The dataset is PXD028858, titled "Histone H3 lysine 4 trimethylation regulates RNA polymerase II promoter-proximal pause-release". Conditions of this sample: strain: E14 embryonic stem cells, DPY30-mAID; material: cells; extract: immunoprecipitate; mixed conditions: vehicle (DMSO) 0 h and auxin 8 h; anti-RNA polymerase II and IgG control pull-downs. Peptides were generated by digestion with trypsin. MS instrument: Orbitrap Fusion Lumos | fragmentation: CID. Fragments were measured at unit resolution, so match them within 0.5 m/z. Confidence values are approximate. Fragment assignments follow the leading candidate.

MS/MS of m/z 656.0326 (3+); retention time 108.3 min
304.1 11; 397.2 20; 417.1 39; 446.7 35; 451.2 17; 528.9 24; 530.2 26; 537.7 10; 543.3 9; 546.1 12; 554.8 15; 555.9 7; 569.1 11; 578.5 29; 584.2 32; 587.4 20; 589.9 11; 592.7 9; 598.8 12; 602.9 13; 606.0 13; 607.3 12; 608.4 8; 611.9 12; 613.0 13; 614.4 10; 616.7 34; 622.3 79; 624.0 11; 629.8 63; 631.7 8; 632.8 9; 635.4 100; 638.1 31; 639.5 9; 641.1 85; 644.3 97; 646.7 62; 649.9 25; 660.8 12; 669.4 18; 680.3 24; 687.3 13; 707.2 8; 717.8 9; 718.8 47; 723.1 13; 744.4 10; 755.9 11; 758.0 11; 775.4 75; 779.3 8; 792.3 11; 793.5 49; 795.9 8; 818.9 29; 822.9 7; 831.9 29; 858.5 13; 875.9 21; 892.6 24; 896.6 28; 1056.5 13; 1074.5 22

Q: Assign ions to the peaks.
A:
- 304.1: y2 +ER
- 417.1: y3 +L
- 530.2: y4 +I
- 744.4: y6 +DV
- 858.5: y7 +N
- 1074.5: y9 +DT
- 537.7: y9^2
- 587.4: y10^2 +V
- 644.3: y11^2 +L
- 758.0: y13^2 +DL
- 680.3: b3 +(tmtpro)-FDL
- 793.5: b4 +L
- 892.6: b5 +V
- 554.8: b7^2 +DT
- 611.9: b8^2 +N
- 669.4: b9^2 +D
- 718.8: b10^2 +V
- 831.9: b12^2 +IL
- 896.6: b13^2 +E
- 1056.5: y9-H2O
- 602.9: b8-H2O^2
- 822.9: b12-H2O^2
- 775.4: b11^2 or b4-H2O

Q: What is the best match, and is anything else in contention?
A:
#1 (tmtpro)-FDLLVDTNDVILER, probability 99%

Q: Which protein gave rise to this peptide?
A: Exosome complex component 10 (Exosc10, P56960), residues 110 to 123.

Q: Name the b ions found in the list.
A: b3, b4, b5, b7, b8, b9, b10, b12 and b13.